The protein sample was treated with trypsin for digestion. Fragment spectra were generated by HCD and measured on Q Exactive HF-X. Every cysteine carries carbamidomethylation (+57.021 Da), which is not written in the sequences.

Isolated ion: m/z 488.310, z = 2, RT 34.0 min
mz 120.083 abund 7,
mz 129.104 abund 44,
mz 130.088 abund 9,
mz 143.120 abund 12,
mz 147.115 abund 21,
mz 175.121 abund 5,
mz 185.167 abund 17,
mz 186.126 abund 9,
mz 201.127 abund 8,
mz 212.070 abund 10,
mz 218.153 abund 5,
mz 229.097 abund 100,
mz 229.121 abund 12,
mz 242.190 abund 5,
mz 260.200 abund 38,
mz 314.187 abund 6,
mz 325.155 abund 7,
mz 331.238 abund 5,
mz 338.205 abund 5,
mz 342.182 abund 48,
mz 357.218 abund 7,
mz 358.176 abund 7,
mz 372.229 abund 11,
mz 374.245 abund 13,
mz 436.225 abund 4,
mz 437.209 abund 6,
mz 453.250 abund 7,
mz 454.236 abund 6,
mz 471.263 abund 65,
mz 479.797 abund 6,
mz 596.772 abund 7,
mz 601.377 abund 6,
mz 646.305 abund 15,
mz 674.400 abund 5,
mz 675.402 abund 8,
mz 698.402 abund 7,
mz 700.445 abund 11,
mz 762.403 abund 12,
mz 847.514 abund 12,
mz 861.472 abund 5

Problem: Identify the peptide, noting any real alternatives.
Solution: KFVNGVLAK, 99%

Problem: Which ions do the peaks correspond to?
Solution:
immonium F	120.083
y1-H2O+	129.104
y1-NH3+	130.088
y1+	147.115
y2-NH3+	201.127
y2+	218.153
b6-H2O++	314.187
y3+	331.238
parent-NH3++	479.797
y6+	601.377
y7+	700.445
y8+	847.514

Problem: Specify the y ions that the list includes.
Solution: y1, y2, y3, y6, y7 and y8.

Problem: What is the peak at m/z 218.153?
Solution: It is y2+ at m/z 218.153: the last 2 residues (AK), charge 1+.